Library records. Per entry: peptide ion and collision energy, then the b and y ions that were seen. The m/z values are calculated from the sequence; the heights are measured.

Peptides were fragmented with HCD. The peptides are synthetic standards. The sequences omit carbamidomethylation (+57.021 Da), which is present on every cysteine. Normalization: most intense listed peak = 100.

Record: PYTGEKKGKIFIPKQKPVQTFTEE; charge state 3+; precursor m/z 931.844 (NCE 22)
261.12 6 b2;
277.10 7 y2;
362.17 4 b3;
378.15 11 y3;
495.27 4 b9²⁺;
525.22 6 y4;
548.24 6 b5;
625.35 7 b11²⁺;
626.27 9 y5;
676.33 9 b6;
681.89 100 b12²⁺;
716.38 51 y12²⁺;
730.42 6 b13²⁺;
754.33 4 y6;
772.92 4 y13²⁺;
794.47 16 b14²⁺;
804.43 6 b7;
846.45 4 y14²⁺;
858.50 4 b15²⁺;
922.54 47 b16²⁺;
950.45 20 y8;
995.55 13 y17²⁺;
1020.60 11 b18²⁺;
1059.60 11 y18²⁺;
1078.54 4 y9;
1084.63 24 b19²⁺;
1123.65 10 y19²⁺;
1135.16 11 b20²⁺;
1206.60 4 y10;
1208.69 14 b21²⁺;
1216.68 9 y21²⁺;
1259.22 4 b22²⁺;
1267.20 11 y22²⁺;
1362.78 19 b12;
1431.75 26 y12

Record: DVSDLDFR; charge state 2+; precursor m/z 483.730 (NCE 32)
175.12 5 y1;
215.10 20 b2;
302.13 2 b3;
322.19 62 y2;
437.21 8 y3;
550.30 25 y4;
665.33 14 y5;
752.36 100 y6

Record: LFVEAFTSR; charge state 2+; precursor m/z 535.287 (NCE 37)
175.12 16 y1;
261.16 67 b2;
360.23 3 b3;
363.20 10 y3;
510.27 22 y4;
581.30 68 y5;
710.35 84 y6;
809.42 100 y7;
956.48 17 y8

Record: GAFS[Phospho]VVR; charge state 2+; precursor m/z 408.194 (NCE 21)
129.07 20 b2;
175.12 14 y1;
274.19 15 y2;
276.13 6 b3;
344.16 100 y5²⁺;
373.26 12 y3;
379.68 12 y6²⁺;
540.25 32 y4;
687.32 27 y5

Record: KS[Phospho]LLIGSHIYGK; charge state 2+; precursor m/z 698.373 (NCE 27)
147.11 41 y1;
204.13 32 y2;
296.10 14 b2;
367.20 64 y3;
458.74 9 b8²⁺;
480.28 13 y4;
494.28 8 y9²⁺;
515.28 8 b9²⁺;
522.27 5 b4;
596.81 4 b10²⁺;
617.34 10 y5;
625.32 10 b11²⁺;
634.33 43 y11²⁺;
635.35 7 b5;
704.37 10 y6;
761.39 100 y7;
874.48 51 y8;
916.47 5 b8;
987.56 22 y9;
1029.55 10 b9;
1100.65 40 y10;
1192.61 7 b10;
1267.64 12 y11

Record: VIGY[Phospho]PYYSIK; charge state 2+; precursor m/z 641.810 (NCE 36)
147.11 22 y1;
213.16 26 b2;
260.20 12 y2;
270.18 19 b3;
347.23 38 y3;
385.71 10 y6²⁺;
510.29 41 y4;
513.21 4 b4;
535.73 2 y8²⁺;
592.28 5 y9²⁺;
673.36 10 y5;
770.41 100 y6;
1013.44 8 y7;
1070.46 77 y8;
1183.54 6 y9

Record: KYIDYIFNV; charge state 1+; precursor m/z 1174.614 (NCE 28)
379.20 8 y3;
405.25 15 b3;
520.28 37 b4;
655.34 26 y5;
683.34 56 b5;
796.42 100 b6;
943.49 62 b7;
1057.54 26 b8

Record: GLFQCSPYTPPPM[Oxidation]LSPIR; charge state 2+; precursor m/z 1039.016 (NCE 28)
175.12 3 y1;
318.18 5 b3;
385.26 10 y3;
446.24 5 b4;
472.29 6 y4;
512.29 3 y9²⁺;
585.37 1 y5;
606.27 7 b5;
692.87 2 y12²⁺;
693.30 11 b6;
790.36 1 b7;
829.46 3 y7;
880.43 2 y15²⁺;
926.51 8 y8;
953.42 3 b8;
953.96 1 y16²⁺;
1023.57 100 y9;
1054.47 20 b9;
1124.61 10 y10;
1287.68 2 y11;
1384.73 29 y12;
1471.76 8 y13;
1631.79 3 y14

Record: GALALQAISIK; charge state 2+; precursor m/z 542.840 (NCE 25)
129.07 5 b2;
147.11 12 y1;
242.15 74 b3;
260.20 6 y2;
313.19 65 b4;
330.21 2 y6²⁺;
347.23 45 y3;
386.75 12 y7²⁺;
422.27 5 y8²⁺;
426.27 23 b5;
460.31 16 y4;
478.81 40 y9²⁺;
514.33 2 y10²⁺;
531.35 31 y5;
554.33 5 b6;
625.37 10 b7;
659.41 72 y6;
738.45 9 b8;
772.49 100 y7;
825.48 2 b9;
843.53 84 y8;
956.61 10 y9

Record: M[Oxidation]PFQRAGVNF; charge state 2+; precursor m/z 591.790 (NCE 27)
166.09 43 y1;
245.10 41 b2;
280.13 78 y2;
379.20 5 y3;
392.16 24 b3;
402.69 9 b7²⁺;
436.22 10 y4;
452.23 20 b8²⁺;
469.75 11 y8²⁺;
507.26 6 y5;
509.25 89 b9²⁺;
518.27 62 y9²⁺;
520.22 9 b4;
663.36 39 y6;
676.32 12 b5;
747.36 14 b6;
791.42 74 y7;
804.38 16 b7;
903.45 79 b8;
938.48 100 y8;
1017.49 20 b9;
1035.54 74 y9

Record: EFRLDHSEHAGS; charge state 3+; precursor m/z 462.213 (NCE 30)
106.05 22 y1;
163.07 22 y2;
234.11 6 y3;
362.65 21 y7²⁺;
371.17 12 y4;
399.70 28 b6²⁺;
420.17 4 y8²⁺;
433.22 37 b3;
443.21 17 b7²⁺;
500.21 6 y5;
507.74 63 b8²⁺;
546.30 18 b4;
576.27 100 b9²⁺;
587.24 27 y6;
611.78 10 b10²⁺;
640.29 7 b11²⁺;
661.33 97 b5;
724.30 7 y7;
798.39 7 b6;
839.33 4 y8;
885.42 4 b7;
1014.46 31 b8